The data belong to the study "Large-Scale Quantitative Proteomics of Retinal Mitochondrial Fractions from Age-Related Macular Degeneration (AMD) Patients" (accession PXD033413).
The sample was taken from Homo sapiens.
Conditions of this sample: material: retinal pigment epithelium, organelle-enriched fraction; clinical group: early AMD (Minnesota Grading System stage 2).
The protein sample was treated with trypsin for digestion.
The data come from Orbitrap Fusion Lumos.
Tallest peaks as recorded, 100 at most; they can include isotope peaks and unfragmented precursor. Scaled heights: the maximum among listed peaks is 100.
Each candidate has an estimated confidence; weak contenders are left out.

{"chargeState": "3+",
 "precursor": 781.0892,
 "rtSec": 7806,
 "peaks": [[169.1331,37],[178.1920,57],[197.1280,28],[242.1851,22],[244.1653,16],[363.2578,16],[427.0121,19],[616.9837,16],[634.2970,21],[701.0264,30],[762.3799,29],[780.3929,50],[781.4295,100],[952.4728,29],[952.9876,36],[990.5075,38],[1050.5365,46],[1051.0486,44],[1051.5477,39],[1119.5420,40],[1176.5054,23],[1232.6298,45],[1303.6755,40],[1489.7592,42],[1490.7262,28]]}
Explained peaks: 634.30 [y5]; 762.38 [y6]; 990.51 [y8]; 1119.54 [y9]; 1232.63 [y10]; 1303.68 [y11]; 1489.76 [y12]; 952.47 [y16^2]; 1050.54 [y18^2]; 242.19 [b2]; 169.13 [int(PV-CO)]; 197.13 [int(PV)]
Peptide matches: {"IKPVVDSLWALEEVKEAMQR": 0.90}
PTMs: none
Formula: C105H173N27O31S
Mass error: -2.3 ppm
Matched intensity: 47%
Backbone bonds with an ion: 9 of 19
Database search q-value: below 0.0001
Protein's organism: Homo sapiens
Order not fixed by the main ion series: I1-K2, P3-V4, V5-L8, E13-V14, E16-R20